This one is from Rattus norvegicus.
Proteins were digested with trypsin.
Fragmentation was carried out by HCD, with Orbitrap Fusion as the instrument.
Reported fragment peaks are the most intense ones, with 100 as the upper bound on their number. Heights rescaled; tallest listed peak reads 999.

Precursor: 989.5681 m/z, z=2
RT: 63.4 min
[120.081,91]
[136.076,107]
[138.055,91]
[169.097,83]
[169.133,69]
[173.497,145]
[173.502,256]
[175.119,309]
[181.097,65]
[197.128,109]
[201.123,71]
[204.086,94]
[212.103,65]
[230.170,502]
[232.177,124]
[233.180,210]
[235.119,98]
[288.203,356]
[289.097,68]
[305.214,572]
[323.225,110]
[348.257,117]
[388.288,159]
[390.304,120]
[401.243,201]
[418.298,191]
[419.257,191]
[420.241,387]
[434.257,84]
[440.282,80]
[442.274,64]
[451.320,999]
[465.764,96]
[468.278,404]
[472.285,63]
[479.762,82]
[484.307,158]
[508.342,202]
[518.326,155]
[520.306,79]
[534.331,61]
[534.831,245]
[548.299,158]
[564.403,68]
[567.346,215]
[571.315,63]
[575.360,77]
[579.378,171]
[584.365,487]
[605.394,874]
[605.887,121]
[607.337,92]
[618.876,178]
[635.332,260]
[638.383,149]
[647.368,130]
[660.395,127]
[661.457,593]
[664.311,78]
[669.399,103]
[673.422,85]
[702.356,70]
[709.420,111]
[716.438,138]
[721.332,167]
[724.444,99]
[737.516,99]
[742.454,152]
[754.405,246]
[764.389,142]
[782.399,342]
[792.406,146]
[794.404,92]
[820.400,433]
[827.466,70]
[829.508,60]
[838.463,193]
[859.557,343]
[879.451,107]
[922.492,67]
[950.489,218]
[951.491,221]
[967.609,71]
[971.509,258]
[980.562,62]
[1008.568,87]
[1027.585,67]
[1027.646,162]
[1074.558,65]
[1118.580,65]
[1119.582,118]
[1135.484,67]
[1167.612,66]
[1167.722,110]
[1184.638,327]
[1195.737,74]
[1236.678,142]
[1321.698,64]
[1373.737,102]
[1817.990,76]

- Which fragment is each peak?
  451.320 [y1 +K[TMTpro]], 508.342 [y2 +G], 605.394 [y3 +P], 742.454 [y4 +H], 1027.585 [y7 +GLD], 468.278 [b1 +[TMTpro]-Y], 567.346 [b2 +V], 638.383 [b3 +A], 709.420 [b4 +A], 838.463 [b5 +E], 1008.568 [b7 +LG], 1236.678 [b9 +LD], 1373.737 [b10 +H], 724.444 [y4-H2O], 440.282 [a1], 980.562 [parent-H2O++], 136.076 [immonium Y], 305.214 [tag ion]

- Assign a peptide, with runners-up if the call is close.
  [TMTpro]-YVAAELGLDHPGK[TMTpro]
Conf.: 99%
Looks chimeric with: [TMTpro]-DQSFPAPAPTPLK[TMTpro]/2 at m/z 989.07, with 548.299 [b2], 564.403 [y2], 635.332 [b3], 661.457 [y3], 782.399 [b4], 859.557 [y5], 879.451 [b5], 950.489 [b6], 1027.646 [y7], 1118.580 [b8], 1195.737 [y9]